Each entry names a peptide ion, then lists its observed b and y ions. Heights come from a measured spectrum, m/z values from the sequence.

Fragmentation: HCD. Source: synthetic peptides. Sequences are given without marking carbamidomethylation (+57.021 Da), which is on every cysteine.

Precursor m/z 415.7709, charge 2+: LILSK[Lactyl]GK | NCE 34
- 147.113 369 = y_1+
- 204.134 265 = y_2+
- 227.175 220 = b_2+
- 404.250 526 = y_3+
- 491.282 573 = y_4+
- 604.366 999 = y_5+
- 717.451 101 = y_6+

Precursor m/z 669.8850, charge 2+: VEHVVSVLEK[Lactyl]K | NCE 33
- 147.113 224 = y_1+
- 229.118 56 = b_2+
- 347.229 829 = y_2+
- 366.177 999 = b_3+
- 465.246 410 = b_4+
- 476.271 163 = y_3+
- 555.830 528 = y_9++
- 564.314 162 = b_5+
- 589.356 215 = y_4+
- 620.351 61 = y_10++
- 651.346 87 = b_6+
- 688.424 102 = y_5+
- 750.414 71 = b_7+
- 775.456 422 = y_6+
- 863.499 56 = b_8+
- 874.524 833 = y_7+
- 973.593 570 = y_8+
- 992.541 122 = b_9+
- 1110.652 119 = y_9+

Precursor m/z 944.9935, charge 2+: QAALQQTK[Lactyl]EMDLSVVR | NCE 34
- 175.119 801 = y_1+
- 200.103 588 = b_2+
- 271.140 735 = b_3+
- 274.187 278 = y_2+
- 373.256 119 = y_3+
- 384.224 271 = b_4+
- 460.288 291 = y_4+
- 512.283 76 = b_5+
- 573.372 790 = y_5+
- 688.399 302 = y_6+
- 819.439 390 = y_7+
- 948.482 692 = y_8+
- 1148.598 596 = y_9+
- 1249.646 999 = y_10+
- 1377.704 639 = y_11+
- 1505.763 613 = y_12+
- 1618.847 126 = y_13+

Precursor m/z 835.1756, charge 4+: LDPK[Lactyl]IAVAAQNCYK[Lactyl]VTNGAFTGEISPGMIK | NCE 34
- 147.113 119 = y_1+
- 229.118 126 = b_2+
- 260.197 143 = y_2+
- 273.159 18 = y_5++
- 326.171 19 = b_3+
- 391.237 53 = y_3+
- 405.242 70 = b_7++
- 440.761 70 = b_8++
- 448.259 55 = y_4+
- 476.279 23 = b_9++
- 516.773 17 = y_10++
- 526.287 264 = b_4+
- 545.312 999 = y_5+
- 597.330 112 = b_11++
- 632.344 683 = y_6+
- 639.371 264 = b_5+
- 710.408 385 = b_6+
- 745.428 364 = y_7+
- 809.477 425 = b_7+
- 874.470 178 = y_8+
- 880.514 215 = b_8+
- 931.492 786 = y_9+
- 951.551 134 = b_9+
- 958.993 77 = b_16++
- 1032.539 523 = y_10+
- 1079.609 22 = b_10+
- 1179.608 299 = y_11+
- 1250.645 28 = y_12+
- 1307.666 74 = y_13+
- 1421.709 45 = y_14+
- 1522.757 85 = y_15+

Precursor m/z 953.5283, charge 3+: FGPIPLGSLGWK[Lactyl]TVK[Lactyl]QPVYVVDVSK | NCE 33
- 147.113 225 = y_1+
- 234.145 258 = y_2+
- 302.150 243 = b_3+
- 415.234 185 = b_4+
- 448.240 244 = y_4+
- 547.309 235 = y_5+
- 809.440 230 = y_7+
- 1005.562 999 = y_9+
- 1117.607 150 = y_19++
- 1125.609 218 = b_11+
- 1133.620 224 = y_10+
- 1333.736 310 = y_11+

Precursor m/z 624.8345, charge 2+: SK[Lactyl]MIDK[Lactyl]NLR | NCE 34
- 175.119 164 = y_1+
- 288.155 486 = b_2+
- 288.203 32 = y_2+
- 402.246 42 = y_3+
- 415.740 9 = y_6++
- 419.196 155 = b_3+
- 602.362 241 = y_4+
- 717.389 326 = y_5+
- 830.473 468 = y_6+
- 961.514 999 = y_7+

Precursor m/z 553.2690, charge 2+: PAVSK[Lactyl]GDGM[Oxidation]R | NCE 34
- 169.097 999 = b_2+
- 175.119 181 = y_1+
- 268.166 207 = b_3+
- 355.198 58 = b_4+
- 376.174 31 = y_6++
- 379.176 163 = y_3+
- 419.690 52 = y_7++
- 469.224 20 = y_8++
- 494.203 27 = y_4+
- 551.224 284 = y_5+
- 555.314 20 = b_5+
- 727.362 34 = b_7+
- 751.340 119 = y_6+
- 838.372 544 = y_7+
- 937.441 334 = y_8+
- 1008.478 233 = y_9+